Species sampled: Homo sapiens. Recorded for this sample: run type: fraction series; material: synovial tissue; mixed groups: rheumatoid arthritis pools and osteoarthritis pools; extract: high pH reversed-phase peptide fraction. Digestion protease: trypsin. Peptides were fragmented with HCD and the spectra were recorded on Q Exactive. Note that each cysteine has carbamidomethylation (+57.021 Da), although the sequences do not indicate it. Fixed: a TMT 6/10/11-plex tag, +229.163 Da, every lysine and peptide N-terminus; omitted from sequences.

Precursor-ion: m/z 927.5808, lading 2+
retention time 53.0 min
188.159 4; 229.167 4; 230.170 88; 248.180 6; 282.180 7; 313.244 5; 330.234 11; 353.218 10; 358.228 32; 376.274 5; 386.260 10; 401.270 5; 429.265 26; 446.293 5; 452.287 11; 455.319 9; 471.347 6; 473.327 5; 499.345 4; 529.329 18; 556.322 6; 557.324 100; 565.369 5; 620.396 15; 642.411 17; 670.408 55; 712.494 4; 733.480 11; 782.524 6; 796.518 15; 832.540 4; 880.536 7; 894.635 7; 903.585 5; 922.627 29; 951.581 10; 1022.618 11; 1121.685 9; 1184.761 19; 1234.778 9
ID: QAQIPLAAVIKPF
Estimated confidence: 99%
Modifications: only the fixed ones; Cleavages seen: 10 of 12; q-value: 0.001; From protein: Protein transport protein Sec24D (SEC24D, O94855); Organism: Homo sapiens; Observed mass: 1853.147 Da; Termini: one end was not made by the enzyme
Peak annotations: 620.40 [y(3)] | 733.48 [y(4)] | 903.59 [y(6)] | 1184.76 [y(9)] | 358.23 [b(1)] | 429.27 [b(2)] | 557.32 [b(3)] | 670.41 [b(4)] | 880.54 [b(6)] | 951.58 [b(7)] | 1022.62 [b(8)] | 1121.69 [b(9)] | 1234.78 [b(10)] | 796.52 [b(11)(2+)] | 330.23 [a(1)] | 401.27 [a(2)] | 529.33 [a(3)] | 642.41 [a(4)] | 282.18 [internal-PLA] | 353.22 [internal-PLAA] | 452.29 [internal-QIPL] | 455.32 [internal-KP] | 471.35 [internal-IK] | 565.37 [internal-PLAAVI] | 230.17 [whole tag]